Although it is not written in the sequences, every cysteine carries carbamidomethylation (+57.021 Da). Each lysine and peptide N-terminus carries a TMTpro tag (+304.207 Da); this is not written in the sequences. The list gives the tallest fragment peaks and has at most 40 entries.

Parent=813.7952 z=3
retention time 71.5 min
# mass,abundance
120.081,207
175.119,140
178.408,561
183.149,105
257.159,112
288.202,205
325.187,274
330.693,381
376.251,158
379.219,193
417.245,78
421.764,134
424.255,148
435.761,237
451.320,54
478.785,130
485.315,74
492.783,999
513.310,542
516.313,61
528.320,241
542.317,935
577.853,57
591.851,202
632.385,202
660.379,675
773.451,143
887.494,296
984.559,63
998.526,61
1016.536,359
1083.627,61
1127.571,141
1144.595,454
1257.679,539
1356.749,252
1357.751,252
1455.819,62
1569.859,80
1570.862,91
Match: AHFPINVVIQENGSLVEIR (99%)
Modified residues: only the fixed ones
Elemental formula: C104[13C]7H180N28[15N]2O31
Monoisotopic mass: 2438.3606 Da
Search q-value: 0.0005
Organism: Homo sapiens
Termini: one end was not made by the enzyme
Annotation:
m/z 120.081: Imm-F
m/z 175.119: y1
m/z 257.159: b2 2+
m/z 288.202: y2
m/z 325.187: PIN internal
m/z 330.693: b3 2+
m/z 376.251: b1
m/z 379.219: b4 2+
m/z 417.245: y3
m/z 424.255: PINV internal
m/z 435.761: b5 2+
m/z 485.315: a2
m/z 492.783: b6 2+
m/z 513.310: b2
m/z 516.313: y4
m/z 542.317: b7 2+
m/z 591.851: b8 2+
m/z 632.385: a3
m/z 660.379: b3
m/z 773.451: y7
m/z 887.494: y8
m/z 984.559: b6
m/z 998.526: y9-H2O
m/z 1016.536: y9
m/z 1083.627: b7
m/z 1127.571: y10-NH3
m/z 1144.595: y10
m/z 1257.679: y11
m/z 1356.749: y12
m/z 1357.751: y12 iso1
m/z 1455.819: y13
m/z 1569.859: y14
m/z 1570.862: y14 iso1

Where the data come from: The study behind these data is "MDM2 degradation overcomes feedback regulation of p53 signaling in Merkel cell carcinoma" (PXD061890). Species: Homo sapiens. Proteins were proteolysed with trypsin. The instrument in this experiment was Orbitrap Fusion Lumos; ions were fragmented by HCD.